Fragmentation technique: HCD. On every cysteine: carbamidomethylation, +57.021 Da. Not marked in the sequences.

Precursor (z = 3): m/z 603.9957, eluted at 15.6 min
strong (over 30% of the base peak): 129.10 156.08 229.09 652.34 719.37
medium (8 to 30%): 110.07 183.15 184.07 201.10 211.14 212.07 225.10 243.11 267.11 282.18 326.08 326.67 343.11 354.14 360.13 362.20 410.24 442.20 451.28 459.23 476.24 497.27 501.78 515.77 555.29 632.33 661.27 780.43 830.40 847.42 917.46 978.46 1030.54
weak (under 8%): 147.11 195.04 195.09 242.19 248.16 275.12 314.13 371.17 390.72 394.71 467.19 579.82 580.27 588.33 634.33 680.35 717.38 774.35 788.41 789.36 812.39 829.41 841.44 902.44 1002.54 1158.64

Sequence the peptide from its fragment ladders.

The precursor m/z of 603.9957 at charge 3+ translates to a neutral mass of 1808.965 Da.

Here is the y series, read from the C-terminus and starting from water plus a proton (19.018):
y1 156.08: +137.06 = H
y2 243.11: +87.03 = S
y3 371.17: +128.06 = Q
y4 442.20: +71.03 = A
y5 555.29: +113.09 = L/I
y6 652.34: +97.05 = P
y7 780.43: +128.09 = K
Last y ion to whole peptide (MH+): 1029.54 = a gap of unknown composition

With a proton (1.007) as the starting point, the b ladder from the N-terminus reads:
b ion 451.28: +450.27 = a gap of unknown composition
b ion 588.33: +137.05 = H
b ion 717.38: +129.05 = E
b ion 788.41: +71.03 = A
b ion 917.46: +129.05 = E
b ion 1030.54: +113.08 = L/I
b ion 1158.64: +128.10 = K

Putting the steps together: <gap 450.27>HEAELKPLAQSH. This is not a full sequence. Read L as L or I.

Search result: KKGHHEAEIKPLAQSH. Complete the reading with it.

The gap of 450.27 is KKGH, calculated 450.270.
The whole peptide comes to 1808.965 Da, against 1808.965 measured.

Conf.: 99%
Assigned peaks: imm H = 110.07, b2(2+) = 129.10, y1 = 156.08, PL-CO internal = 183.15, GH internal = 195.09, PL internal = 211.14, y2-H2O = 225.10, IK internal = 242.19, y2 = 243.11, HE internal = 267.11, HH internal = 275.12, PLA internal = 282.18, y6(2+) = 326.67, y3-NH3 = 354.14, y3 = 371.17, y7(2+) = 390.72, b7(2+) = 394.71, PLAQ internal = 410.24, y4 = 442.20, b4 = 451.28, b8(2+) = 459.23, HEAE internal = 467.19, PLAQS internal = 497.27, b9(2+) = 515.77, y5 = 555.29, b10(2+) = 579.82, b5 = 588.33, y6-H2O = 634.33, y6 = 652.34, y12(2+) = 680.35, b6 = 717.38, y7 = 780.43, b7 = 788.41, y15(2+) = 841.44, b8 = 917.46, a9 = 1002.54, b9 = 1030.54, b10 = 1158.64